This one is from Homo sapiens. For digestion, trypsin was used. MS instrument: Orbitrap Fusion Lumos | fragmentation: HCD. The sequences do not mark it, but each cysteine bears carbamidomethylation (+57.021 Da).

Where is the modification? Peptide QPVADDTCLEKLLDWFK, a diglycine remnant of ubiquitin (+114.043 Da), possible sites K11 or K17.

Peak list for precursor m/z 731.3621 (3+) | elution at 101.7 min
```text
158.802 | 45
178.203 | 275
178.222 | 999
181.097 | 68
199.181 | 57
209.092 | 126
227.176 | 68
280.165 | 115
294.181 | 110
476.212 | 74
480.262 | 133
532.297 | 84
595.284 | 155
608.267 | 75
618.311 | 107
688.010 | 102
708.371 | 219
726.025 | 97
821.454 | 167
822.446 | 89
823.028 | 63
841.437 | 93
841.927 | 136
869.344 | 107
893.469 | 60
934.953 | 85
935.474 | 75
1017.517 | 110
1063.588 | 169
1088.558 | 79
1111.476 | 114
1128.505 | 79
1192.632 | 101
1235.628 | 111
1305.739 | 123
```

Site assignment: K11 (QPVADDTCLEK(gg)LLDWFK). Judged by y4 at 595.284, y5 at 708.371 and y6 at 821.454, the fit is to K11 and not to K17.

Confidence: high, 99%
Fragment annotation: 708.371 y5; 1063.588 y7; 821.454 y6; 595.284 y4; 480.262 y3; 209.092 b2-NH3; 1305.739 y9; 1111.476 b10-H2O; 294.181 y2; 869.344 b8-H2O; 1192.632 y8; 532.297 y7^2; 608.267 b6-H2O